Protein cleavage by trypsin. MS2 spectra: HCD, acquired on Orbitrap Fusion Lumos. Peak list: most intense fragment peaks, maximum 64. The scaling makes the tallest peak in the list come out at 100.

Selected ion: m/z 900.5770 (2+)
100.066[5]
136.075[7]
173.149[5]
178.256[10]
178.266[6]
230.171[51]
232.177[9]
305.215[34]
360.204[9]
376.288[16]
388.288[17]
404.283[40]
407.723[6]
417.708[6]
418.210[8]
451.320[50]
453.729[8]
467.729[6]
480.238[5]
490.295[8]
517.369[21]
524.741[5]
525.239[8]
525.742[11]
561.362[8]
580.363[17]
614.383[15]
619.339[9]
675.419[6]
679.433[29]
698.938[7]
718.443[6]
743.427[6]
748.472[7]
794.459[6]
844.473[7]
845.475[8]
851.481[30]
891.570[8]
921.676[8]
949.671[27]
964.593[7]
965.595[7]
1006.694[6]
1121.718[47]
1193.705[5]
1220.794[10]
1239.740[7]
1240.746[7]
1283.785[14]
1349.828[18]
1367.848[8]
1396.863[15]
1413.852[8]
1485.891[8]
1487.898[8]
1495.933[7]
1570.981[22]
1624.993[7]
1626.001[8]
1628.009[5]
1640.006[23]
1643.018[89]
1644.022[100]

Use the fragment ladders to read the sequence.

Precursor record: m/z 900.5770 | charge 2+ | neutral mass 1799.139 Da.

y ladder from the C-terminus, baseline water + proton = 19.018:
y1 451.320: +432.302 = K(+304.21)
y2 580.363: +129.043 = E
y3 679.433: +99.070 = V
y4 794.459: +115.026 = D
y5 851.481: +57.022 = G
y6 1283.785: +432.304 = K(+304.21)
y7 1396.863: +113.078 = L/I
Remainder from the last y ion to MH+: 403.28 = V with the terminal +304.21

From a start of one proton (1.007), the b ions read from the N-terminal end:
b1 404.283: +403.276 = V with the terminal +304.21
b2 517.369: +113.086 = L/I
b3 949.671: +432.302 = K(+304.21)
b4 1006.694: +57.023 = G
b5 1121.718: +115.024 = D
b6 1220.794: +99.076 = V
b7 1349.828: +129.034 = E
What is left from the last b ion to MH+ less water: 432.31 = K(+304.21)

So the match is [TMTpro]-VLK[TMTpro]GDVEK[TMTpro], and its mass works out to 1799.134 Da. Caveat: nothing in these steps tells L from I.

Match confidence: 99%
Ions assigned: 451.320 [y1]; 580.363 [y2]; 679.433 [y3]; 794.459 [y4]; 851.481 [y5]; 1283.785 [y6]; 1396.863 [y7]; 698.938 [y7^2]; 404.283 [b1]; 517.369 [b2]; 949.671 [b3]; 1006.694 [b4]; 1121.718 [b5]; 561.362 [b5^2]; 1220.794 [b6]; 1349.828 [b7]; 675.419 [b7^2]; 376.288 [a1]; 921.676 [a3]; 891.570 [p-18^2]; 718.443 [internal LK[TMTpro]GD]; 305.215 [cleaved tag]